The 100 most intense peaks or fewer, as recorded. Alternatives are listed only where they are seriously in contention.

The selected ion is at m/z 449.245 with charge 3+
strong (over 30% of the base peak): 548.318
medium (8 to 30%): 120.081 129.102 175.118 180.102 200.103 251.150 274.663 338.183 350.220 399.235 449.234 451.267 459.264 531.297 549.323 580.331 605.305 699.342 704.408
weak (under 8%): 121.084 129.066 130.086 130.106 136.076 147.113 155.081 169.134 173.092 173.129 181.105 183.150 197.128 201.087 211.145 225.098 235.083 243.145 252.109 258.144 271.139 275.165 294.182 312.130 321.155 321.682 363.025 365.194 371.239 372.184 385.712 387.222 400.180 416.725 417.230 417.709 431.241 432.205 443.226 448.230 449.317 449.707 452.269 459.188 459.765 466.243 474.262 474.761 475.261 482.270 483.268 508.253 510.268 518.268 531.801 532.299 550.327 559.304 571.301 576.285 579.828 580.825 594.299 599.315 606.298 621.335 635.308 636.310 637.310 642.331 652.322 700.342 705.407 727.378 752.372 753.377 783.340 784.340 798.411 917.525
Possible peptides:
#1 AGAAEK[+114.0429]GVPLYR	99%
Modified residues: a diglycine remnant of ubiquitin on K6 | Molecular formula: C59H96N18O18 | Backbone bonds with an ion: 10 of 11 | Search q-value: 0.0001 | Source protein: Beta-enolase (Eno3, P21550) | Location: 121-132 | Taxon: Mus musculus | Measured neutral mass: 1344.713 Da
Fragment annotation: 175.118 = y1, 338.183 = y2, 451.267 = y3, 548.318 = y4, 274.663 = y4++, 704.408 = y6, 129.066 = b2, 200.103 = b3, 271.139 = b4, 400.180 = b5, 642.331 = b6, 699.342 = b7, 798.411 = b8, 321.155 = y2-NH3, 531.297 = y4-NH3, 243.145 = a4, 399.235 = internal K[+114.0429]GV, 443.226 = internal AEK[+114.0429], 136.076 = imm. Y, 275.165 = y4++ M+1, 452.269 = y3 M+1, 532.299 = y4-NH3 M+1, 549.323 = y4 M+1, 550.327 = y4 M+2, 700.342 = b7 M+1, 705.407 = y6 M+1
Probable second peptide in the scan: NHLTQFSSHFK (3+), giving 147.113 = y1, 252.109 = b2, 294.182 = y2, 365.194 = b3, 431.241 = y3, 466.243 = b4, 594.299 = b5, 605.305 = y5, 752.372 = y6

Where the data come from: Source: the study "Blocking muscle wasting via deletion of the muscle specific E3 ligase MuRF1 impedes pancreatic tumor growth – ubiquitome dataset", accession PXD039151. Material from Mus musculus was analysed. Sample conditions: material: tibialis anterior muscle (pooled); extract: diGly (K-ε-GG) ubiquitin remnant peptide enrichment. The protease here was trypsin. Acquisition details: instrument Orbitrap Fusion Lumos, fragmentation HCD.